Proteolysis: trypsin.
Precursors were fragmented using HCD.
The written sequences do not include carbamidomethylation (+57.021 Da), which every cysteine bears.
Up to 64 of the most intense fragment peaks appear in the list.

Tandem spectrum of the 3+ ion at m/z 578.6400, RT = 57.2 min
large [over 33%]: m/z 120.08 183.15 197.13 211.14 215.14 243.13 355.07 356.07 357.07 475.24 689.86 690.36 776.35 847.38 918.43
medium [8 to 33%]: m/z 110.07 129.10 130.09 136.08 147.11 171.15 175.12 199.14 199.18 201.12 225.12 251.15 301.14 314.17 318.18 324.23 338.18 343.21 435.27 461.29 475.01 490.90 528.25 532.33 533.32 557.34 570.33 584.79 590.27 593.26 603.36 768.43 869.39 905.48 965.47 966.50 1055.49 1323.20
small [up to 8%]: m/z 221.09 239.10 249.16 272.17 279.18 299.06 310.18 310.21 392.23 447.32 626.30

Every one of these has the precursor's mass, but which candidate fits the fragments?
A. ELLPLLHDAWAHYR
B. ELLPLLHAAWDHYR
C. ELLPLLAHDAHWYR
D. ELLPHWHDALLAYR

B
The counts of b and y ions that match are 9 for A, 12 for B, 8 for C and 4 for D.

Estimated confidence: high
Explained peaks: 110.07 [H immonium]; 136.08 [Y immonium]; 175.12 [y1]; 183.15 [internal LP-CO]; 211.14 [internal LP]; 215.14 [a2]; 225.12 [b2-H2O]; 243.13 [b2]; 251.15 [internal LH]; 324.23 [internal LLP]; 338.18 [y2]; 435.27 [b4-H2O]; 461.29 [internal PLLH]; 475.24 [y3]; 528.25 [y8++]; 532.33 [internal PLLHA]; 584.79 [y9++]; 590.27 [y4]; 603.36 [internal PLLHAA]; 689.86 [y11++]; 690.36 [y11++ isotope]; 776.35 [y5]; 847.38 [y6]; 918.43 [y7]; 1055.49 [y8]